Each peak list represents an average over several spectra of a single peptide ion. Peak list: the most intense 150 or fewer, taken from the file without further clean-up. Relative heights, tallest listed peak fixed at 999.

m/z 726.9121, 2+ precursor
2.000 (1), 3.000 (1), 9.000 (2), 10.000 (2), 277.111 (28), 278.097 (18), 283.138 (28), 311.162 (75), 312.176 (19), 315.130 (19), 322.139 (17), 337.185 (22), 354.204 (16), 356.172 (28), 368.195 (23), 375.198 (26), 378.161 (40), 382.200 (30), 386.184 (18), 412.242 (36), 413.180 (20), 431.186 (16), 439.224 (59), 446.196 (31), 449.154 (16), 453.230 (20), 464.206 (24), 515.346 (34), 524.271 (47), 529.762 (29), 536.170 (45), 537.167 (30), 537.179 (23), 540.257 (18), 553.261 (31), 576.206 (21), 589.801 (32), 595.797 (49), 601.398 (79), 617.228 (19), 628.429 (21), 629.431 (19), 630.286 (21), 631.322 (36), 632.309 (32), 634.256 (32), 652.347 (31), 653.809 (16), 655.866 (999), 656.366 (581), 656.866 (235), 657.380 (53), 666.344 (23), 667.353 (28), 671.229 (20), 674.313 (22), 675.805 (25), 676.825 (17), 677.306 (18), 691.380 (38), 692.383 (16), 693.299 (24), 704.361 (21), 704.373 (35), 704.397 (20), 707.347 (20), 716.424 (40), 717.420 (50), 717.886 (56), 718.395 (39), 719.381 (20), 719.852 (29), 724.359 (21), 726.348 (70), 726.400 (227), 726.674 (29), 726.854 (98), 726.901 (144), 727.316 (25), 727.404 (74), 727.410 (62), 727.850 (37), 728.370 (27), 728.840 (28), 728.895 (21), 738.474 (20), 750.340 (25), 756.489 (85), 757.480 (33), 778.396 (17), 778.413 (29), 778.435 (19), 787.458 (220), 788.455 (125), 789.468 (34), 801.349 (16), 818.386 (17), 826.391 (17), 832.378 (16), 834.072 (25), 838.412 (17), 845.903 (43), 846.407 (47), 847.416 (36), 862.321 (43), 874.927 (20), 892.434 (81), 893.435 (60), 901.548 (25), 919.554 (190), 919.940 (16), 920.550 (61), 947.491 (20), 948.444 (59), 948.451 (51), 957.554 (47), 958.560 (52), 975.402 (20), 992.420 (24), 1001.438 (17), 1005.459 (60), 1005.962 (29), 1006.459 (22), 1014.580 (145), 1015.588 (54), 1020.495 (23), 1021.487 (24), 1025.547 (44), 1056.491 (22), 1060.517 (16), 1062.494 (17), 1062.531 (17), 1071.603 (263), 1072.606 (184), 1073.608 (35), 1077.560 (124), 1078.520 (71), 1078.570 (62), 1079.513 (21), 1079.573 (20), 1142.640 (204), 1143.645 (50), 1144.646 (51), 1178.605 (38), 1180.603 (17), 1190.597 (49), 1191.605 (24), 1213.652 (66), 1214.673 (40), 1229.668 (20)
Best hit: AAPAAGGGIADILVTR
Match confidence: 99%
Lower-ranked matches: n/a
Stretches of unproven order: I12-R16
Assigned peaks:
| m/z | ion |
|---|---|
| 655.866 | y14^2 |
| 656.366 | y14^2 13C |
| 1071.603 | y11 |
| 656.866 | y14^2 13C2 |
| 787.458 | y7 |
| 1142.640 | y12 |
| 1072.606 | y11 13C |
| 1014.580 | y10 |
| 726.901 | precursor^2 |
| 788.455 | y7 13C |
| 601.398 | y5 |
| 311.162 | b4 |
| 727.404 | precursor^2 13C |
| 1213.652 | y13 |
| 727.410 | precursor^2 13C |
| 439.224 | b6 |
| 717.886 | precursor-H2O^2 |
| 1015.588 | y10 13C |
| 958.560 | y9 13C |
| 1144.646 | y12 13C2 |
| 1143.645 | y12 13C |
| 957.554 | y9 |
| 1214.673 | y13 13C |
| 716.424 | y6 |
| 718.395 | precursor-H2O^2 13C |
| 691.380 | y15^2 |
| 1073.608 | y11 13C2 |
| 789.468 | y7 13C2 |
| 553.261 | b8 |
| 382.200 | b5 |
| 666.344 | b9 |
| 947.491 | b12-H2O |
| 719.381 | b10-H2O |
| 354.204 | a5 |

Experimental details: The sample under study is from Zea mays. Fragmented by CID.